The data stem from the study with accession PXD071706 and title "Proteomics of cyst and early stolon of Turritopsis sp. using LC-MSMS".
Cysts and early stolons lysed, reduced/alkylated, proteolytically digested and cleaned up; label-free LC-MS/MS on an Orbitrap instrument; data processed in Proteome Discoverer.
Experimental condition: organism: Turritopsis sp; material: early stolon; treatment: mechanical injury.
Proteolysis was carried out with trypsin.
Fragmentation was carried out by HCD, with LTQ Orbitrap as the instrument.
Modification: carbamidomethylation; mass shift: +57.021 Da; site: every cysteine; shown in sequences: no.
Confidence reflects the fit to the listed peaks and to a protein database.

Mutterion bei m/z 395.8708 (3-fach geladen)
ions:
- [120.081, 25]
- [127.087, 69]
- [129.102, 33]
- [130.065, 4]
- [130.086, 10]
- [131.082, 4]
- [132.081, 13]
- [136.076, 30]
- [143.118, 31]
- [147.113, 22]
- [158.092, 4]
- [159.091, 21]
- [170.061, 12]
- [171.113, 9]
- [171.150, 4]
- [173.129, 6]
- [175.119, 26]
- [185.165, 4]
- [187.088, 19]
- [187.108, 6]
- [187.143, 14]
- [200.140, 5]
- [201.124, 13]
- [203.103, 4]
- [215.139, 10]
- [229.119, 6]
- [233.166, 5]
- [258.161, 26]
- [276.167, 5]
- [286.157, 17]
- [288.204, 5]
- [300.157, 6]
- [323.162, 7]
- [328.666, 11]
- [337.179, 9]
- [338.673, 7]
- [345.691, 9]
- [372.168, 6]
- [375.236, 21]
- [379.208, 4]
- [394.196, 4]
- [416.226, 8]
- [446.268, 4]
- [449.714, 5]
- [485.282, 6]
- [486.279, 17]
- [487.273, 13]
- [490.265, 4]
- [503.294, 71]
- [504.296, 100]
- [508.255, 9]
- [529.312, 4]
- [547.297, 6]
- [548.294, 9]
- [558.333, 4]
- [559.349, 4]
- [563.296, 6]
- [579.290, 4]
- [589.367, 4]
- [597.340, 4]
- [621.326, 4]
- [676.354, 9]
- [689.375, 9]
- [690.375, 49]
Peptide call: AVVEAAHEFGR - probable
Modifications: none
Measured neutral mass: 1184.591 Da
Stretches of unproven order: A1-V2, V3-E4, F9-G10
Peak identities: 120.081 (Imm-F) | 143.118 (a2) | 158.092 (y1-NH3) | 171.113 (b2) | 175.119 (y1) | 323.162 (y5(2+)) | 379.208 (y3) | 394.196 (y7(2+)) | 449.714 (y8-H2O(2+)) | 508.255 (y4)